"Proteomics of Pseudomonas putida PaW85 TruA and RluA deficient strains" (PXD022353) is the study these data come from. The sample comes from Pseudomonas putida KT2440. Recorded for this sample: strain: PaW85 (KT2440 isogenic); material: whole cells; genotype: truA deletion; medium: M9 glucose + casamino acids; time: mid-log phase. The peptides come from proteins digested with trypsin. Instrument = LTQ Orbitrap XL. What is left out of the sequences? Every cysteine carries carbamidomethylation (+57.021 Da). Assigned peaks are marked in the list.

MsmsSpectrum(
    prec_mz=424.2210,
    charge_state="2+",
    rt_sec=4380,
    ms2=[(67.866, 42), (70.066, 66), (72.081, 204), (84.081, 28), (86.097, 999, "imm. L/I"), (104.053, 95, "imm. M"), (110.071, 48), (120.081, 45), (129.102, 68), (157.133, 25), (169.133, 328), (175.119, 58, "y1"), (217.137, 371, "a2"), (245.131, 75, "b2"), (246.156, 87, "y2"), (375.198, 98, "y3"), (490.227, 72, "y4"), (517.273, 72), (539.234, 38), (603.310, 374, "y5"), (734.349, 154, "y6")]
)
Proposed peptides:
* IMLDEAR | 95%
* LMIDEAR | 5%
Theoretical neutral mass: 846.4269 Da
Mass error: +0.6 ppm
Intensity explained: 71%
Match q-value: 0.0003
Protein match: Uncharacterized protein (PP_5482, A0A140FW36)
Position in protein: 81-87
Neutral mass: 846.427 Da
Stretches of unproven order: none